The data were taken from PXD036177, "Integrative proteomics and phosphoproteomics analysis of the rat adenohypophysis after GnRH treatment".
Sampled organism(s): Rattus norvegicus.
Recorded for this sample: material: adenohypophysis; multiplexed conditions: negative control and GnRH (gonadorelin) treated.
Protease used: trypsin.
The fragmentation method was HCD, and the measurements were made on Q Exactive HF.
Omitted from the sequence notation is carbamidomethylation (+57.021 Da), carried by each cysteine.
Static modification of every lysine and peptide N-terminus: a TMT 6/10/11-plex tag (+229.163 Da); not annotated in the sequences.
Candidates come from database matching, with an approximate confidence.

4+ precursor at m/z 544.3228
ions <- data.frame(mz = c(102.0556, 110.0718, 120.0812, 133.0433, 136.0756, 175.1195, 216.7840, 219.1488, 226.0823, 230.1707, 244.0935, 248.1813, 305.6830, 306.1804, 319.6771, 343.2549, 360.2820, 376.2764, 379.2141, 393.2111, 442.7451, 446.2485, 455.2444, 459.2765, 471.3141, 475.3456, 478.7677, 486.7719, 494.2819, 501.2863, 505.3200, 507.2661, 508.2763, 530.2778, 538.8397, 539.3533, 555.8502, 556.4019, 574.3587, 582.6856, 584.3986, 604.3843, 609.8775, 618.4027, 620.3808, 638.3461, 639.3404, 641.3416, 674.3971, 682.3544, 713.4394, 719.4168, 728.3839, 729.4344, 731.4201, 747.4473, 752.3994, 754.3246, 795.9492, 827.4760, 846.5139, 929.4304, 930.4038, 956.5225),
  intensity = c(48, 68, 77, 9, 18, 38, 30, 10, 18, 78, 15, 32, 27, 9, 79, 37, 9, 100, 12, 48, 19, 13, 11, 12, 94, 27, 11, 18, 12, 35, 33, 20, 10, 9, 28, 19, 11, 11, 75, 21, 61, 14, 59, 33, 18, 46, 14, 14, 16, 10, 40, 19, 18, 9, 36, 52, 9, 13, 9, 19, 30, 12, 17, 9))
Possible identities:
1) LQIENEAAKDEVK | 99%
Mods: only the fixed ones
Calculated monoisotopic mass: 2173.2563 Da
Explained intensity: 43%
Cleavages seen: 12 of 12
From protein: Kinesin heavy chain isoform 5C (Kif5c, P56536)
Taxon: Rattus norvegicus
Precursor neutral mass: 2173.262 Da
Peak labels:
m/z 376.2764: y1
m/z 475.3456: y2
m/z 604.3843: y3
m/z 719.4168: y4
m/z 538.8397: y5^2
m/z 574.3587: y6^2
m/z 609.8775: y7^2
m/z 674.3971: y8^2
m/z 731.4201: y9^2
m/z 795.9492: y10^2
m/z 343.2549: b1
m/z 471.3141: b2
m/z 584.3986: b3
m/z 713.4394: b4
m/z 827.4760: b5
m/z 956.5225: b6
m/z 556.4019: a3
m/z 102.0556: imm E
m/z 230.1707: tag ion
Apparently also in the isolation window: AEAHFVELEK, charge 3, m/z 544.31; its peaks: b3 501.2863, y2 505.3200, y3 618.4027, b4 638.3461, y4 747.4473, y5 846.5139